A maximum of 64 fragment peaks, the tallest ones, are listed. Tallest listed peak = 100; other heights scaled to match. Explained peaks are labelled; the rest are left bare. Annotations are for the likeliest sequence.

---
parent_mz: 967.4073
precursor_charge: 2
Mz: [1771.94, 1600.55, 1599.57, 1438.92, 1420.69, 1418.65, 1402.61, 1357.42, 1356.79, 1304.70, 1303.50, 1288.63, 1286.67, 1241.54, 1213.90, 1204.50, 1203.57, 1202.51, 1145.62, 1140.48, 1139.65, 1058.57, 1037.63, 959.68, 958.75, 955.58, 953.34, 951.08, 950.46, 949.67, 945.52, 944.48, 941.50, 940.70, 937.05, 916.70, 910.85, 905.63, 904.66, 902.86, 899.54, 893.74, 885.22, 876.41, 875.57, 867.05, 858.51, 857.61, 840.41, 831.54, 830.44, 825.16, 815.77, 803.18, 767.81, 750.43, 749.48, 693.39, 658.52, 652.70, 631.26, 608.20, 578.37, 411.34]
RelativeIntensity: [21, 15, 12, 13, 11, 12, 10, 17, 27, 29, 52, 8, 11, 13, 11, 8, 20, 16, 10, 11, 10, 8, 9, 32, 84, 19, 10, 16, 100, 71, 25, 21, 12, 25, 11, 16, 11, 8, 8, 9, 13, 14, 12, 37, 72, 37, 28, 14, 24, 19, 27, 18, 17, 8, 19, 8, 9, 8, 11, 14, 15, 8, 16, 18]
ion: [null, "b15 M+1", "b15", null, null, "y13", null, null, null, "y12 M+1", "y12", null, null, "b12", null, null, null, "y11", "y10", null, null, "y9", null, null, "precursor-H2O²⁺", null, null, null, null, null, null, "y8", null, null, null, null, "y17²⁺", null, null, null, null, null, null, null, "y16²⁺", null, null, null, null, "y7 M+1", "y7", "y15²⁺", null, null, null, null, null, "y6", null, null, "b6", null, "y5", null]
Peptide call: LATDDDTGSNNHDNETSK
Estimated probability: 0.99
Modified residues: none; Chemical formula: C74H116N24O37; Calculated mass: 1932.7933 Da; Error: +3.5 ppm; Backbone bonds with an ion: 13 of 17; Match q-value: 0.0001; Stretches of unproven order: N14-E15, T16-K18

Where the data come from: The study covers Bathymodiolus thermophilus and Bathymodiolus azoricus. Conditions of this sample: material: gill tissue. Proteins were subjected to digestion with trypsin. Fragment masses are of low resolution, good to about 0.5 m/z.